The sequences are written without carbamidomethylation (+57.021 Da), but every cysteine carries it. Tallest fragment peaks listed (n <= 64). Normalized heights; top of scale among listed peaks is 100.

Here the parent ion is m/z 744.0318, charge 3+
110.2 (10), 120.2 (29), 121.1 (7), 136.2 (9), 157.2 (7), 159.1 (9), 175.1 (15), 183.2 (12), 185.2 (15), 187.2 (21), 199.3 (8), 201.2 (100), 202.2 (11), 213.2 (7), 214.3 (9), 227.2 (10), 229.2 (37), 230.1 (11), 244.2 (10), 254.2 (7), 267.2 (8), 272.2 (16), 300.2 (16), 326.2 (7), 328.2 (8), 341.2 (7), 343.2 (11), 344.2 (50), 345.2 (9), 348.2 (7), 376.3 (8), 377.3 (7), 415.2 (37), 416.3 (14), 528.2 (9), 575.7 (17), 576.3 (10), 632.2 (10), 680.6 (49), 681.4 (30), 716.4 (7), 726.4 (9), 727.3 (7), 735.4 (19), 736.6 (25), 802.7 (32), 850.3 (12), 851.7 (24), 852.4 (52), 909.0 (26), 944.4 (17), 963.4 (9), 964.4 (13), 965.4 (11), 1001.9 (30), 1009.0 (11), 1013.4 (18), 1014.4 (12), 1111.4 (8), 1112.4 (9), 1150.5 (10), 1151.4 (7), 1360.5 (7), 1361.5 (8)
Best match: DLDAIVNEPLHYDW[+3.9949]EQLR
Confidence: 85%
Not ruled out: anything else (15%)
Elemental formula: C99H148N26O33
Precursor error: +1.5 ppm
Matched intensity: 56%
Backbone bonds with an ion: 13 of 17
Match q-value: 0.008
Measured neutral mass: 2229.074 Da
Order taken from the database: D1-L2, N7-E8, W14-E15, Q16-L17
Peak annotations: 175.1 (y1), 416.3 (y3), 735.4 (y5), 850.3 (y6), 1013.4 (y7), 1150.5 (y8), 632.2 (y9²⁺), 680.6 (y10²⁺), 802.7 (y12²⁺), 944.4 (y15²⁺), 1001.9 (y16²⁺), 229.2 (b2), 344.2 (b3), 415.2 (b4), 528.2 (b5), 157.2 (y1-H2O), 736.6 (y11-H2O²⁺), 326.2 (b3-H2O), 201.2 (a2), 852.4 (y13²⁺ or b8-H2O), 110.2 (Imm-H), 136.2 (Imm-Y), 1014.4 (y7 isotope), 1151.4 (y8 isotope)

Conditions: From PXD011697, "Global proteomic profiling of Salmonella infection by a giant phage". Biological source: Salmonella phage SPN3US. Sample details: material: cells; medium: M9CA medium with glucose. Proteins were subjected to digestion with trypsin. Which instrument? Orbitrap Fusion Lumos. MS2 resolution: low (0.5 m/z tolerance).